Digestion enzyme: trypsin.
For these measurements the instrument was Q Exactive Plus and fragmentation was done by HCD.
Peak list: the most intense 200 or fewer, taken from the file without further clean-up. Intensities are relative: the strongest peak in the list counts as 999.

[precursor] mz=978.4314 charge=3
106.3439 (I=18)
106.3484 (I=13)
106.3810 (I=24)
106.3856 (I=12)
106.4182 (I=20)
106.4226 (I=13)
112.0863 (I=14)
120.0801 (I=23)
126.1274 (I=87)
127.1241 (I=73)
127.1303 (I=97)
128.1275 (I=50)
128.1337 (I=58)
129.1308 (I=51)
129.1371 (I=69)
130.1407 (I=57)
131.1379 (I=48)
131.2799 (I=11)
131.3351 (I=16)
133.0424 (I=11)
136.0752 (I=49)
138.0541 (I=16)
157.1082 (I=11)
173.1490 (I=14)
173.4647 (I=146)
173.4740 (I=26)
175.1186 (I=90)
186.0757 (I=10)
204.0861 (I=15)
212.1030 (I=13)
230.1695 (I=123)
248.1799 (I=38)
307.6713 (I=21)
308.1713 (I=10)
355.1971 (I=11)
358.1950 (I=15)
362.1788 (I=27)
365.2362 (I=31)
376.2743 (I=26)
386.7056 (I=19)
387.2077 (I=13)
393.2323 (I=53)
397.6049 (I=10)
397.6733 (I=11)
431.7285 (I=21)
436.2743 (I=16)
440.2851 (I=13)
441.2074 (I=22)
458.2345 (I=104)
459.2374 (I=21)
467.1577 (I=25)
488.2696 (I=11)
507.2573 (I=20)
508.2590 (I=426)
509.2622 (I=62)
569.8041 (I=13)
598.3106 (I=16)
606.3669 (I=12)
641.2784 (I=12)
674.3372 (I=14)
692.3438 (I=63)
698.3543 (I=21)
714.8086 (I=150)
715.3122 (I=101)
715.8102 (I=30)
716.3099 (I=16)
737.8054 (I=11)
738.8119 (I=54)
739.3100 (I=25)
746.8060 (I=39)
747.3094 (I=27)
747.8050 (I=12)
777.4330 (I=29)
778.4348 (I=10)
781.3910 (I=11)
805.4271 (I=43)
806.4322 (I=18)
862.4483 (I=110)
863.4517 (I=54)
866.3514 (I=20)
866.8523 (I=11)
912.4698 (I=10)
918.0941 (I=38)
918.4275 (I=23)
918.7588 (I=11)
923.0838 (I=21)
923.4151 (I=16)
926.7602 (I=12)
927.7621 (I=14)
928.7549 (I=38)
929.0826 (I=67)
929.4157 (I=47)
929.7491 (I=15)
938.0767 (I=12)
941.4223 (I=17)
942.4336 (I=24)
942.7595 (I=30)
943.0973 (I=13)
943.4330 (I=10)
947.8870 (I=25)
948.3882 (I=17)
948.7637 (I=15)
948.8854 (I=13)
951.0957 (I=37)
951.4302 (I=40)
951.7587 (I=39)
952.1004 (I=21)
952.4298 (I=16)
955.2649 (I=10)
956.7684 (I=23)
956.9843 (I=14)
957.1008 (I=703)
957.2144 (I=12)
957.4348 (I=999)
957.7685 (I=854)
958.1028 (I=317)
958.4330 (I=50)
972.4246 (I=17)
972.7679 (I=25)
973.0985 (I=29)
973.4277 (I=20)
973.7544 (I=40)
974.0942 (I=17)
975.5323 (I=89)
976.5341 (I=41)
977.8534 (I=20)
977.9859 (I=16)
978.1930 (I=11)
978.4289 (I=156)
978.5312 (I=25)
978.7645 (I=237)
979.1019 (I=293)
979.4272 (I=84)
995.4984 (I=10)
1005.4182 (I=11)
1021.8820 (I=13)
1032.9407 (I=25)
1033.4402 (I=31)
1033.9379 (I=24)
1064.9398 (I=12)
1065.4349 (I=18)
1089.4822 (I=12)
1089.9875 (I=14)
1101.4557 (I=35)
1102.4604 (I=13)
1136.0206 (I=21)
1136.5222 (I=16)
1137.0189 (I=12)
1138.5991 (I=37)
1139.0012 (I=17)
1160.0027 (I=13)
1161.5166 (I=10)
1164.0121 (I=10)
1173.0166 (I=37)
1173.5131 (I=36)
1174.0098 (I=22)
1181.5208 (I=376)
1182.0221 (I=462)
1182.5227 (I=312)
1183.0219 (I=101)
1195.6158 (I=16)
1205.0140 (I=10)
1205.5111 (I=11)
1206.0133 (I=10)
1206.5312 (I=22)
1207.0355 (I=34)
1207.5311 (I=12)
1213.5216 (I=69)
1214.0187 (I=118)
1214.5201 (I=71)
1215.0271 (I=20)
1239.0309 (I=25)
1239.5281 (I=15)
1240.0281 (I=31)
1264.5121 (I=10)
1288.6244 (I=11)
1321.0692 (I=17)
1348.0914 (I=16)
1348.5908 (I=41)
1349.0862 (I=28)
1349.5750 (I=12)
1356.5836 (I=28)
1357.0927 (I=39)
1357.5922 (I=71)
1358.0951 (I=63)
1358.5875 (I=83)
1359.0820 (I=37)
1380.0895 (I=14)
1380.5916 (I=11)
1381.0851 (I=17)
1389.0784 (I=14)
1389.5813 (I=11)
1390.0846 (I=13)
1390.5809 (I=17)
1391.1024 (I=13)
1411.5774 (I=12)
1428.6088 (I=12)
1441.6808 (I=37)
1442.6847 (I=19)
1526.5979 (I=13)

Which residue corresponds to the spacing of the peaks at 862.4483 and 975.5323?
The difference is 113.0840, which corresponds to leucine or isoleucine (L/I), residue mass 113.0841.

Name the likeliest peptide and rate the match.
[+229.1629]-YDPSIGIYGMDFYC[+57.0215]C[+57.0215]M[+15.9949]TRPGER
Confidence: highly likely

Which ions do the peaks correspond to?
112.09 Imm-R-NH3; 120.08 Imm-F; 126.13 reporter ion; 127.12 reporter ion; 127.13 reporter ion; 128.13 reporter ion; 128.13 reporter ion; 129.13 reporter ion; 129.14 reporter ion; 130.14 reporter ion; 131.14 reporter ion; 133.04 Imm-C(cam); 136.08 Imm-Y; 157.11 y1-H2O; 175.12 y1; 230.17 intact tag; 307.67 y5++; 308.17 y5++ 13C; 355.20 PSIG internal; 358.20 y6++; 365.24 a1; 393.23 b1; 441.21 y4-NH3; 458.23 y4; 459.24 y4 13C; 467.16 YGMD internal; 508.26 b2; 509.26 b2 13C; 674.34 b4-H2O; 692.34 b4; 698.35 y6-NH3; 714.81 y11-CH4SO++; 715.31 y11-CH4SO++ 13C; 715.81 y11-CH4SO++ 13C2; 716.31 y11-CH4SO++ 13C3; 737.81 y11-H2O++; 746.81 y11++; 747.31 y11++ 13C; 747.81 y11++ 13C2; 777.43 a5; 778.43 a5 13C; 805.43 b5; 806.43 b5 13C; 862.45 b6; 863.45 b6 13C; 957.10 prec-CH4SO+++; 957.43 prec-CH4SO+++ 13C; 957.77 prec-CH4SO+++ 13C2; 958.10 prec-CH4SO+++ 13C3; 972.42 prec-H2O+++; 975.53 b7; 976.53 b7 13C; 978.43 prec+++; 978.76 prec+++ 13C; 979.10 prec+++ 13C2; 1005.42 y8-NH3; 1032.94 y17-CH4SO++; 1033.44 y17-CH4SO++ 13C; 1033.94 y17-CH4SO++ 13C2; 1064.94 y17++; 1065.43 y17++ 13C; 1138.60 b8; 1181.52 y20-CH4SO++; 1182.02 y20-CH4SO++ 13C; 1182.52 y20-CH4SO++ 13C2; 1183.02 y20-CH4SO++ 13C3; 1195.62 b9; 1205.01 y20-NH3++; 1205.51 y20-NH3++ 13C; 1206.01 y20-NH3++ 13C2; 1213.52 y20++; 1214.02 y20++ 13C; 1214.52 y20++ 13C2; 1215.03 y20++ 13C3; 1380.09 b21++; 1380.59 b21++ 13C; 1381.09 b21++ 13C2; 1428.61 y11-CH4SO; 1441.68 b11; 1442.68 b11 13C

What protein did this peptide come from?
Large ribosomal subunit protein uL5 (HT_0072970, G0SHQ2, Chaetomium thermophilum), residues 117 to 138.

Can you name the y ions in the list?
y1, y4, y5, y6, y11, y17 and y20.

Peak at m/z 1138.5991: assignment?
The peak at m/z 1138.5991 is b8: the first 8 residues (YDPSIGIY), charge 1+.

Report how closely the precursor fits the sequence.
The mass error is -4.5 ppm, as the calculated m/z is 978.4358.